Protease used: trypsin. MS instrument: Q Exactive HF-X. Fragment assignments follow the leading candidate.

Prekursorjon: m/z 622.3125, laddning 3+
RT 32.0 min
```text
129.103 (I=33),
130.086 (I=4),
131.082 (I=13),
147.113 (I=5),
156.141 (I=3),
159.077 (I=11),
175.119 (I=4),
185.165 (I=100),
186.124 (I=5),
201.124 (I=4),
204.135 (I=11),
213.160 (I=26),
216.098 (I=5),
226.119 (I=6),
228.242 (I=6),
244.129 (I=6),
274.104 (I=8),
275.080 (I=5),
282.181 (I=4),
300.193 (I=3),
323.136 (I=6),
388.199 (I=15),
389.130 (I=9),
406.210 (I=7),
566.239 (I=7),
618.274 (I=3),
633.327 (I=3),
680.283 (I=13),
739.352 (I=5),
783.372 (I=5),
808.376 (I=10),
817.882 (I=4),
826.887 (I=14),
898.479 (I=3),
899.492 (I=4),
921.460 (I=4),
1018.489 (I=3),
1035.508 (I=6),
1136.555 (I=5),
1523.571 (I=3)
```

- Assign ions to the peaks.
  147.11 is y1 +K; 204.14 is y2 +G; 406.21 is y3 +W[Oxidation]; 566.24 is y4 +C[Carbamidomethyl]; 680.28 is y5 +N; 808.38 is y6 +K; 921.46 is y7 +I; 1035.51 is y8 +N; 1136.56 is y9 +T; 783.37 is y13++; 826.89 is y14++ +S; 213.16 is b2 +VL; 300.19 is b3 +S; 129.10 is y1-H2O; 130.09 is y1-NH3; 186.12 is y2-H2O; 388.20 is y3-H2O; 1018.49 is y8-NH3; 817.88 is y14-H2O++; 282.18 is b3-H2O; 185.17 is a2; 131.08 is int SA-CO; 159.08 is int SA; 201.12 is int LS; 216.10 is int TN; 244.13 is int DK; 274.10 is int SAD; 275.08 is int NC[Carbamidomethyl]; 389.13 is int SADD

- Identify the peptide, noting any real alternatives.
  1. VLSADDKTNIKNC[Carbamidomethyl]W[Oxidation]GK [0.90]

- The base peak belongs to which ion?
  At m/z 185.165: a2, corresponding to the first 2 residues (VL), charge 1+, minus CO.

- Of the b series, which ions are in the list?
  b2 and b3.

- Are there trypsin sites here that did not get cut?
  2 altogether: after K7 and K11.